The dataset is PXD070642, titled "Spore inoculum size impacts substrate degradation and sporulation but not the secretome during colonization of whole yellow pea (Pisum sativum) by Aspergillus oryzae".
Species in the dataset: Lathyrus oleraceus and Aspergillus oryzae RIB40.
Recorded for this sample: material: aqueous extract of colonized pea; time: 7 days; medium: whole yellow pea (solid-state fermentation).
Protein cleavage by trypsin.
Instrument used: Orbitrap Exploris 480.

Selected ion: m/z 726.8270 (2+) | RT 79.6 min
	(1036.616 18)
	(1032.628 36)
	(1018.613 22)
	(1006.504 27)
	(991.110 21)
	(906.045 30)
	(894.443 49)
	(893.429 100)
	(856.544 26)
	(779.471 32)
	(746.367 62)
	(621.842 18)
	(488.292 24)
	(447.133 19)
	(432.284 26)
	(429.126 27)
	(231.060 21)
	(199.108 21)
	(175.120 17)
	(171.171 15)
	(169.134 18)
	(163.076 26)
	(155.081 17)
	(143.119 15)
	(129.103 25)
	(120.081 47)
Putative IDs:
  DDDTLFFFNYR - 99%
Error: +2.5 ppm | Share of listed intensity explained: 42% | Bond coverage: 5 of 10 | Protein: 2,3-bisphosphoglycerate-independent phosphoglycerate mutase (AO090005001300, Q2UQD0) | Location: 257-267 | Species: Aspergillus oryzae | Precursor neutral mass: 1451.639 Da
Identified fragments:
mz,ion
175.120,y1
746.367,y5
893.429,y6
1006.504,y7
231.060,b2
447.133,b4
429.126,b4-H2O
120.081,immonium F